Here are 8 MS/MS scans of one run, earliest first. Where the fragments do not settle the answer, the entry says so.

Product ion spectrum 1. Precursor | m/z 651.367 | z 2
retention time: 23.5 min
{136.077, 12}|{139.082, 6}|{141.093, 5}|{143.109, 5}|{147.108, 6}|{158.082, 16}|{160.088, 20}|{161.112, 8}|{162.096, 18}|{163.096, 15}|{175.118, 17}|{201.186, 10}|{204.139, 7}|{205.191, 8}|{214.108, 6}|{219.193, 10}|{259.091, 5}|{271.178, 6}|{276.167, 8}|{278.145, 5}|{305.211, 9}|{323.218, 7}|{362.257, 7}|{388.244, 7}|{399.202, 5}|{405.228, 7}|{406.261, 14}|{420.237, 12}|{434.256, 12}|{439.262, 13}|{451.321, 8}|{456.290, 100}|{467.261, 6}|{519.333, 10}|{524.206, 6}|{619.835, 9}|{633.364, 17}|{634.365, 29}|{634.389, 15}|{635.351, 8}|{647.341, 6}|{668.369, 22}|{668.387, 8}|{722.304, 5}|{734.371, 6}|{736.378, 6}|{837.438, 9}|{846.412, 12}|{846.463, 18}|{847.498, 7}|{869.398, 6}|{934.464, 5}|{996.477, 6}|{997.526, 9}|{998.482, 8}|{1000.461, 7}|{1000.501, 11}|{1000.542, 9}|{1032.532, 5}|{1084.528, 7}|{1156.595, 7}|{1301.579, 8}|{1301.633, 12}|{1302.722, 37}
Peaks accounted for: y1 175.118; y4 456.290; y6 668.369; b1 406.261; b2 519.333; b3 634.365; y2-NH3 271.178; y4-NH3 439.262; intact tag 305.211
Matches:
- (+304.21)-TLDPDPAIR - uncertain, 50%
- other - uncertain, 50%
Observed mass: 1300.719 Da

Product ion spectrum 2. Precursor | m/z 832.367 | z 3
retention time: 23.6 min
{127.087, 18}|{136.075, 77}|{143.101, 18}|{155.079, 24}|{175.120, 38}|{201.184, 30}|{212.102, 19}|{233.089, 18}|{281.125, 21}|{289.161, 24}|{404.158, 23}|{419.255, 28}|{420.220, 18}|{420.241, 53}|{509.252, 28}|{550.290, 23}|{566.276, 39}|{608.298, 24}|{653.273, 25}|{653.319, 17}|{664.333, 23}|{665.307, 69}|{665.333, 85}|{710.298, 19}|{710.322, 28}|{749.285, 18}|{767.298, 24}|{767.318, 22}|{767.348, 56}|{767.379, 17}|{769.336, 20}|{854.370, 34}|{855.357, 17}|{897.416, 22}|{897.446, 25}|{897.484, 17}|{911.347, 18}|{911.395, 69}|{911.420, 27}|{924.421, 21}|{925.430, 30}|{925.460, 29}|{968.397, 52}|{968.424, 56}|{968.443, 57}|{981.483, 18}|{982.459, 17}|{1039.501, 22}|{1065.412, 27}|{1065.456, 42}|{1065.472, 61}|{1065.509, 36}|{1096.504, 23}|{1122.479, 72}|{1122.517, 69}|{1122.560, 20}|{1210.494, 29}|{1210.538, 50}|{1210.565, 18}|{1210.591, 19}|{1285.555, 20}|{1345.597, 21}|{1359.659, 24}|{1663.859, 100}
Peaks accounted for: no ion series assigned
Matches: unassigned
Observed mass: 2494.079 Da

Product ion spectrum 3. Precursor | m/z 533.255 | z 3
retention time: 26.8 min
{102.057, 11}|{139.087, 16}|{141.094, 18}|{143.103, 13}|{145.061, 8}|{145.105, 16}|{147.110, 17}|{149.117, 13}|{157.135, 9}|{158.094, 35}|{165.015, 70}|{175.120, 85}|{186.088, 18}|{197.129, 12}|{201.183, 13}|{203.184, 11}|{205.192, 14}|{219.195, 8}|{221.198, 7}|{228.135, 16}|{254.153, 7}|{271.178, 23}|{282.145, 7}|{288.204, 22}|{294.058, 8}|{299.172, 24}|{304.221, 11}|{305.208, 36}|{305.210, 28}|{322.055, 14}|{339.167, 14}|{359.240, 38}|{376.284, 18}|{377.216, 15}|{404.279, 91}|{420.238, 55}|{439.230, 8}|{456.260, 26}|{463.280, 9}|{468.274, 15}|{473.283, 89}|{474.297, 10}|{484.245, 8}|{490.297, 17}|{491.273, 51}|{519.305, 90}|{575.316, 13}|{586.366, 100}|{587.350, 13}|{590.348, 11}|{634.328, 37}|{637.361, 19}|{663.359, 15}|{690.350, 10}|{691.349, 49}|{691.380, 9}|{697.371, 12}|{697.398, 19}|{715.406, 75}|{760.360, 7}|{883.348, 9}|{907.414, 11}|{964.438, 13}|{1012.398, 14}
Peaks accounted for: no ion series assigned
Matches: none found
Observed mass: 1596.743 Da

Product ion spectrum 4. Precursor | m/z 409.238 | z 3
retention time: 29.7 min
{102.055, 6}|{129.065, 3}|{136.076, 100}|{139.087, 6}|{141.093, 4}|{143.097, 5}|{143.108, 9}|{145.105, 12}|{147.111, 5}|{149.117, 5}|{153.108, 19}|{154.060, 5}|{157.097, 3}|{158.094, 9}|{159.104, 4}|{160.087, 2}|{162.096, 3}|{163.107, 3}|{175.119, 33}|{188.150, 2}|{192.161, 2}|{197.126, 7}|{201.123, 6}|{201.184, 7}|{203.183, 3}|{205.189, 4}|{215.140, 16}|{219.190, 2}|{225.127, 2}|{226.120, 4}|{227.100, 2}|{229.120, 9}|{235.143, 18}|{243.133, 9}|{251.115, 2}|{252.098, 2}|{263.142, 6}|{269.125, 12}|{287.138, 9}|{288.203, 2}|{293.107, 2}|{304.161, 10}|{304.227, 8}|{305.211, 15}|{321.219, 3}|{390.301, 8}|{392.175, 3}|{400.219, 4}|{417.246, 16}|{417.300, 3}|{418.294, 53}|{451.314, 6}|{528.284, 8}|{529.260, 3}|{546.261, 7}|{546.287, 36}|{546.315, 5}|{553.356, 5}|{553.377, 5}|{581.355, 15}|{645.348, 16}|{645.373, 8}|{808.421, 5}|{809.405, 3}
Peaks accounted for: y1 175.119; y2 304.161; y3 417.246; y4 546.287; y5 645.348; y6 808.421; b1 418.294; b2 581.355; y1-NH3 158.094; y2-NH3 287.138; y3-NH3 400.219; y4-H2O 528.284; y4-NH3 529.260; a1 390.301; a2 553.356; internal VE-CO 201.123; internal EI-CO 215.140; internal VE 229.120; internal EI 243.133; imm E 102.055; imm Y 136.076; intact tag 305.211
Matches:
- (+304.21)-IYVEIER - probable, 95%
Observed mass: 1224.692 Da
Order not shown by the fragments: none

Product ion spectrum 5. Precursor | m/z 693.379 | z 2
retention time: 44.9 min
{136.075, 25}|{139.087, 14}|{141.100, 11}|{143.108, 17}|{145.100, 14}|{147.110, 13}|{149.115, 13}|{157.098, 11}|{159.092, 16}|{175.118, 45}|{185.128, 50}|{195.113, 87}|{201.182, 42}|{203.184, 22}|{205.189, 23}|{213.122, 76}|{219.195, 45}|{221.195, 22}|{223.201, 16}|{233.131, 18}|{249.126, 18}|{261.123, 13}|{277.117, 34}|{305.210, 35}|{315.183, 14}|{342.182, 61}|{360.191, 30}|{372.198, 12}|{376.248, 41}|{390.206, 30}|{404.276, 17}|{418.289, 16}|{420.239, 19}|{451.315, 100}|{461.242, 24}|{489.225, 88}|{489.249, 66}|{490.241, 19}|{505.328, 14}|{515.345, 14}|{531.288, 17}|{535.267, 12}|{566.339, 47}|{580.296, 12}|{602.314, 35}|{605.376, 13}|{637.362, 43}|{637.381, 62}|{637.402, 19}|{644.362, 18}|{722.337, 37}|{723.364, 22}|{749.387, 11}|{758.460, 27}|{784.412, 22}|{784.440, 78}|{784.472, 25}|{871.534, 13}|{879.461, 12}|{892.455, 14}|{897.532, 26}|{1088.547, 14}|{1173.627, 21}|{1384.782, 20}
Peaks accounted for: no ion series assigned
Matches: unassigned
Observed mass: 1384.743 Da

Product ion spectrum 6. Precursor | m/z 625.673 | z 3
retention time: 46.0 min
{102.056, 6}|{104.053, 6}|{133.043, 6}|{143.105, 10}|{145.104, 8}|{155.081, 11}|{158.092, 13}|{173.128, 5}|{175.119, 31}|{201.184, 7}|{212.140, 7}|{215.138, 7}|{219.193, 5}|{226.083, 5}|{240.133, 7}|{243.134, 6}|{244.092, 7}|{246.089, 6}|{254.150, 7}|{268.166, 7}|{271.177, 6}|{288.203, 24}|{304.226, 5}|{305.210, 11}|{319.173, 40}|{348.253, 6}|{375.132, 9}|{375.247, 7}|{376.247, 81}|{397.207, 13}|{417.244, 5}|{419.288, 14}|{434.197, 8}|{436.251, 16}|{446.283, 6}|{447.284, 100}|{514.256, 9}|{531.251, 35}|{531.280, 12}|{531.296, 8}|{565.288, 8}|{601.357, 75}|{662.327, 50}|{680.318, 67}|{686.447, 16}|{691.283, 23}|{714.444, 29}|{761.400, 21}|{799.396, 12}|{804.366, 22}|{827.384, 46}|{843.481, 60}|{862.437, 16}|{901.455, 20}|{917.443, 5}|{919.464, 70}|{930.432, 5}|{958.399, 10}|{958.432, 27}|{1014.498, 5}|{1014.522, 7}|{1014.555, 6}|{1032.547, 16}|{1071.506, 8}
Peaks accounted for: no ion series assigned
Matches: not identified
Observed mass: 1873.997 Da

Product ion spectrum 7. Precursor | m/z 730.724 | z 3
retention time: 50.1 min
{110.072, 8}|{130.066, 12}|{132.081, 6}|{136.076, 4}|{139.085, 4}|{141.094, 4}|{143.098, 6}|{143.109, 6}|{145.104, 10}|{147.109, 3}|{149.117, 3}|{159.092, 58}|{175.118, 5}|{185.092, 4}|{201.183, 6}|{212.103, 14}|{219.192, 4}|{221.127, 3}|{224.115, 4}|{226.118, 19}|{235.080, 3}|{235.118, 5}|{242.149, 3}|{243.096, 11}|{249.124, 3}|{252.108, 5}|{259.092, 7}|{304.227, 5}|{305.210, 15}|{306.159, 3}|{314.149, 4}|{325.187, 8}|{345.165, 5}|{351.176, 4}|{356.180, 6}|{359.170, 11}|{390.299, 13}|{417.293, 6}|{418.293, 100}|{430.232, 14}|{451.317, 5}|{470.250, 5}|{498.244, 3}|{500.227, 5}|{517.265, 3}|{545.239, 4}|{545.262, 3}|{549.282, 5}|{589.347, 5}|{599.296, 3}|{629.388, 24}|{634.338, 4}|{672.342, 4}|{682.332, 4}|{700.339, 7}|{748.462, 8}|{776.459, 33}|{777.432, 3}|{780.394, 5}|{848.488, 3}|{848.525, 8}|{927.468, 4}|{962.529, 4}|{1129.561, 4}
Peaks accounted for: no ion series assigned
Matches: unknown
Observed mass: 2189.150 Da

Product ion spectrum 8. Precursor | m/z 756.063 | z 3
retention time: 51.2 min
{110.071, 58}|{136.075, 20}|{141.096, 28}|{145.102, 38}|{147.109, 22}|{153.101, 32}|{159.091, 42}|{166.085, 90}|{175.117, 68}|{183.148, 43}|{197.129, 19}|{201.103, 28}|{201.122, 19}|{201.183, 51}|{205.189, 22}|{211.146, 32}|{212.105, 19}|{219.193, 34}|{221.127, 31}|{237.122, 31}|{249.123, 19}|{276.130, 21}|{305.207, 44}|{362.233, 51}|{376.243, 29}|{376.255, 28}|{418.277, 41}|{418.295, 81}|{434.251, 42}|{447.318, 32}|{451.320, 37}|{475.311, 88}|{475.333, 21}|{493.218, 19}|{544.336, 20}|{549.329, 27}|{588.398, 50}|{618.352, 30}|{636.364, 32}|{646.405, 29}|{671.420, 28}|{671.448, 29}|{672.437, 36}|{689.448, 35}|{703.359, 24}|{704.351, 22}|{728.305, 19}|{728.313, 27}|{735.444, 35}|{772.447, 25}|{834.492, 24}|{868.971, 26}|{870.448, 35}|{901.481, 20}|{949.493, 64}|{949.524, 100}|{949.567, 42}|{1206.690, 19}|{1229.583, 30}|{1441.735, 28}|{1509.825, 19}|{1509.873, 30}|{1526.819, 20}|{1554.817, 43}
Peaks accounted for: no ion series assigned
Matches: unidentified
Observed mass: 2265.167 Da

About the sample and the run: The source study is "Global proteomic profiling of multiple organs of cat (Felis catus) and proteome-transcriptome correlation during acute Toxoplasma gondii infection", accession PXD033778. Origin (species): Felis catus. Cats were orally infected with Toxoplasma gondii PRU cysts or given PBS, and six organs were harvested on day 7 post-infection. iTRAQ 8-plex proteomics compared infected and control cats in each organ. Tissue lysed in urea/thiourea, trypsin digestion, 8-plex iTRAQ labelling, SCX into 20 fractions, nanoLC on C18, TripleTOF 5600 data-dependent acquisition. Sample details: time: 7 days post-infection. The proteins underwent trypsin digestion. Instrument = TripleTOF 5600.